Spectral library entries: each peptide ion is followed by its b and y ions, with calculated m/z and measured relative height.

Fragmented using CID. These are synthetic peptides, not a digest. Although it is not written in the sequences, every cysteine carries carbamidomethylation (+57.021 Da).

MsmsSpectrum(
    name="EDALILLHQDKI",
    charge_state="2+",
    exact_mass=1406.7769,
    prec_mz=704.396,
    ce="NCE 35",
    ms2=[(245.077,2.0,"b2"),(260.197,2.0,"y2"),(316.114,4.0,"b3"),(375.224,1.0,"y3"),(429.198,3.0,"b4"),(490.300,1.0,"y8++"),(503.282,3.0,"y4"),(517.287,2.0,"b9++"),(542.282,6.0,"b5"),(546.842,3.0,"y9++"),(574.801,3.0,"b10++"),(582.361,18.0,"y10++"),(638.848,100.0,"b11++"),(639.874,30.0,"y11++"),(640.341,23.0,"y5"),(655.366,8.0,"b6"),(753.425,11.0,"y6"),(768.450,3.0,"b7"),(866.509,20.0,"y7"),(905.509,6.0,"b8"),(979.594,10.0,"y8"),(1033.568,3.0,"b9"),(1092.678,3.0,"y9"),(1148.595,5.0,"b10"),(1163.715,2.0,"y10")]
)

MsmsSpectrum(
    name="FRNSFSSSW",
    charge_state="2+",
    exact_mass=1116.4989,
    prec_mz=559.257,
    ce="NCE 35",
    ms2=[(205.097,41.0,"y1"),(292.129,34.0,"y2"),(304.177,5.0,"b2"),(379.161,9.0,"y3"),(418.220,3.0,"b3"),(457.212,6.0,"b8++"),(466.193,19.0,"y4"),(505.252,8.0,"b4"),(613.262,5.0,"y5"),(652.320,46.0,"b5"),(700.294,1.0,"y6"),(739.352,35.0,"b6"),(814.337,5.0,"y7"),(826.384,42.0,"b7"),(913.416,100.0,"b8")]
)

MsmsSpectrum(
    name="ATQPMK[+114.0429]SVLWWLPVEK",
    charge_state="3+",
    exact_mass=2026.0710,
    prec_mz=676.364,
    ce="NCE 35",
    ms2=[(276.155,3.0,"y2"),(301.151,5.0,"b3"),(375.224,2.0,"y3"),(386.224,3.0,"y6++"),(398.203,3.0,"b4"),(429.711,4.0,"b7++"),(472.277,74.0,"y4"),(479.263,21.0,"y7++"),(529.244,8.0,"b5"),(535.805,30.0,"y8++"),(585.361,38.0,"y5"),(628.856,21.0,"y10++"),(721.866,23.0,"b11++"),(749.924,2.0,"y11++"),(771.440,57.0,"y6"),(778.408,33.0,"b12++"),(815.445,2.0,"y12++"),(826.935,2.0,"b13++"),(858.414,1.0,"b7"),(863.971,100.0,"y13++"),(876.469,1.0,"b14++"),(928.000,6.0,"y14++"),(940.990,5.0,"b15++"),(957.519,42.0,"y7"),(1070.603,19.0,"y8"),(1256.704,4.0,"y10")]
)

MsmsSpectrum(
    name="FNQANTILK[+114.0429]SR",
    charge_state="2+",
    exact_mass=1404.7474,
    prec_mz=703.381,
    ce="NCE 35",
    ms2=[(262.119,25.0,"b2"),(365.732,1.0,"y5++"),(390.177,14.0,"b3"),(416.256,5.0,"y6++"),(461.214,16.0,"b4"),(473.277,2.0,"y7++"),(504.289,41.0,"y3"),(572.825,31.0,"y9++"),(575.257,8.0,"b5"),(616.325,5.0,"b10++"),(617.373,100.0,"y4"),(629.847,15.0,"y10++"),(676.305,28.0,"b6"),(730.457,29.0,"y5"),(789.389,10.0,"b7"),(831.505,24.0,"y6"),(902.473,9.0,"b8"),(945.548,44.0,"y7"),(1016.585,31.0,"y8"),(1144.611,29.0,"b9"),(1231.643,6.0,"b10"),(1258.686,4.0,"y10")]
)

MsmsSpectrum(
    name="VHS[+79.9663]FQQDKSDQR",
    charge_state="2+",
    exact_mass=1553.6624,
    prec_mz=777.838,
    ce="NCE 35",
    ms2=[(237.135,18.0,"b2"),(303.178,100.0,"y2"),(404.133,5.0,"b3"),(418.204,4.0,"y3"),(502.741,1.0,"y8++"),(505.237,12.0,"y4"),(569.240,1.0,"b9++"),(576.276,12.0,"y9++"),(633.331,46.0,"y5"),(659.775,24.0,"y10++"),(679.260,17.0,"b5"),(690.783,2.0,"b11++"),(748.358,9.0,"y6"),(807.319,4.0,"b6"),(876.417,7.0,"y7"),(922.345,26.0,"b7"),(1004.476,12.0,"y8"),(1050.440,8.0,"b8"),(1137.472,3.0,"b9"),(1151.544,50.0,"y9"),(1252.499,54.0,"b10"),(1318.542,17.0,"y10"),(1380.558,2.0,"b11")]
)

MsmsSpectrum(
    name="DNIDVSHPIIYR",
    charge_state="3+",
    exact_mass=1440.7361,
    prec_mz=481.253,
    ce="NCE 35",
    ms2=[(230.077,31.0,"b2"),(331.205,4.0,"y5++"),(343.161,11.0,"b3"),(399.735,10.0,"y6++"),(439.704,1.0,"b8++"),(443.251,43.0,"y7++"),(451.266,1.0,"y3"),(458.188,4.0,"b4"),(492.785,31.0,"y8++"),(550.298,100.0,"y9++"),(557.257,3.0,"b5"),(606.840,62.0,"y10++"),(661.403,6.0,"y5")]
)

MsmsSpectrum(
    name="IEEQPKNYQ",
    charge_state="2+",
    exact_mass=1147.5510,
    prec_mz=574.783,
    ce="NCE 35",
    ms2=[(243.134,31.0,"b2"),(310.140,6.0,"y2"),(325.169,4.0,"y5++"),(372.177,13.0,"b3"),(389.198,4.0,"y6++"),(424.183,2.0,"y3"),(453.719,11.0,"y7++"),(500.235,38.0,"b4"),(518.241,1.0,"y8++"),(552.278,10.0,"y4"),(649.330,100.0,"y5"),(725.383,3.0,"b6"),(777.389,13.0,"y6"),(839.426,6.0,"b7"),(906.432,38.0,"y7"),(1002.489,27.0,"b8"),(1035.474,2.0,"y8")]
)

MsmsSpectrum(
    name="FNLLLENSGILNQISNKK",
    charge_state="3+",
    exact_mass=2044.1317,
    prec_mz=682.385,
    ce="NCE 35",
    ms2=[(262.119,58.3,"b2"),(295.187,4.2,"y5++"),(375.203,66.7,"b3"),(389.251,12.5,"y3"),(416.238,4.2,"y7++"),(472.780,22.9,"y8++"),(488.287,45.8,"b4"),(529.322,18.8,"y9++"),(557.833,14.6,"y10++"),(589.367,18.8,"y5"),(601.371,62.5,"b5"),(658.370,79.1,"y12++"),(717.425,10.4,"y6"),(722.891,100.0,"y13++"),(730.413,14.6,"b6"),(831.468,18.8,"y7"),(844.456,29.2,"b7"),(931.488,4.2,"b8"),(944.552,8.3,"y8"),(949.539,77.1,"y17++"),(988.510,8.3,"b9"),(1101.594,52.1,"b10"),(1214.678,4.2,"b11"),(1315.733,4.2,"y12")]
)

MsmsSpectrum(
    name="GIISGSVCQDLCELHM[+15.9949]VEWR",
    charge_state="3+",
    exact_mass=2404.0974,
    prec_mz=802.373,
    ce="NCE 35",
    ms2=[(284.197,4.1,"b3"),(361.198,3.1,"y2"),(371.229,4.1,"b4"),(428.250,1.0,"b5"),(515.282,2.1,"b6"),(614.351,2.1,"b7"),(638.284,2.1,"y9++"),(694.826,3.1,"y10++"),(736.345,1.0,"y5"),(752.340,4.1,"y11++"),(774.381,2.1,"b8"),(816.369,4.1,"y12++"),(873.404,1.0,"y6"),(896.384,36.1,"y13++"),(945.918,17.5,"y14++"),(986.488,2.1,"y7"),(989.434,23.7,"y15++"),(1017.945,61.9,"y16++"),(1022.960,2.1,"b18++"),(1061.461,100.0,"y17++"),(1118.003,25.8,"y18++")]
)

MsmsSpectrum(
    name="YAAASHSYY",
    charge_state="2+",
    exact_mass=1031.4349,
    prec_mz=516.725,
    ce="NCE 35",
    ms2=[(182.081,28.0,"y1"),(235.108,45.0,"b2"),(306.145,16.0,"b3"),(345.145,5.0,"y2"),(377.182,6.0,"b4"),(399.674,6.0,"y7++"),(426.188,22.0,"b8++"),(432.177,2.0,"y3"),(435.193,5.0,"y8++"),(464.214,2.0,"b5"),(569.235,4.0,"y4"),(601.273,5.0,"b6"),(656.267,19.0,"y5"),(688.305,8.0,"b7"),(727.305,27.0,"y6"),(798.342,100.0,"y7"),(851.368,55.0,"b8"),(869.379,9.0,"y8")]
)

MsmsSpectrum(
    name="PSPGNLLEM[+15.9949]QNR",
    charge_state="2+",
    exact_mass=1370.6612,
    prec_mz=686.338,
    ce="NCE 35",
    ms2=[(417.220,1.0,"y3"),(564.256,5.0,"y4"),(566.293,2.0,"b6"),(594.296,100.0,"y10++"),(637.812,9.0,"y11++"),(693.298,6.0,"y5"),(806.383,12.0,"y6"),(808.420,2.0,"b8"),(919.467,4.0,"y7"),(1033.510,2.0,"y8"),(1090.531,1.0,"y9"),(1187.584,7.0,"y10")]
)

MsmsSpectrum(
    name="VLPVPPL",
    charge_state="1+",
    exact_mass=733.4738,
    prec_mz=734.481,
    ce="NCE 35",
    ms2=[(229.155,9.0,"y2"),(310.213,2.0,"b3"),(326.207,100.0,"y3"),(409.281,6.0,"b4"),(425.276,6.0,"y4"),(506.334,4.0,"b5"),(522.329,56.0,"y5"),(603.386,6.0,"b6"),(635.413,2.0,"y6")]
)

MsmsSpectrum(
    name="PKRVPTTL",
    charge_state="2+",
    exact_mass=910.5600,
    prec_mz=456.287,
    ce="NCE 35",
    ms2=[(226.155,4.0,"b2"),(233.150,18.0,"y2"),(289.692,1.0,"b5++"),(334.197,2.0,"y3"),(340.216,17.0,"b6++"),(382.256,52.0,"b3"),(390.740,100.0,"b7++"),(407.761,6.0,"y7++"),(431.250,14.0,"y4"),(481.325,19.0,"b4"),(530.318,5.0,"y5"),(578.377,3.0,"b5"),(679.425,5.0,"b6"),(686.420,15.0,"y6"),(780.473,4.0,"b7"),(814.515,5.0,"y7")]
)

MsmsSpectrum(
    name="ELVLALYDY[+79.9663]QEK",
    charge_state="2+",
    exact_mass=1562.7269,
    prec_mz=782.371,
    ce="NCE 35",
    ms2=[(243.134,4.0,"b2"),(342.202,7.0,"b3"),(404.214,2.0,"y3"),(455.286,6.0,"b4"),(519.713,1.0,"y7++"),(526.324,19.0,"b5"),(611.773,15.0,"y9++"),(639.408,30.0,"b6"),(647.244,11.0,"y4"),(661.307,13.0,"y10++"),(717.849,3.0,"y11++"),(762.271,36.0,"y5"),(802.471,10.0,"b7"),(917.498,6.0,"b8"),(925.334,100.0,"y6"),(1038.418,57.0,"y7"),(1109.455,48.0,"y8"),(1160.527,4.0,"b9"),(1222.539,22.0,"y9"),(1288.586,3.0,"b10"),(1321.608,4.0,"y10"),(1417.629,7.0,"b11")]
)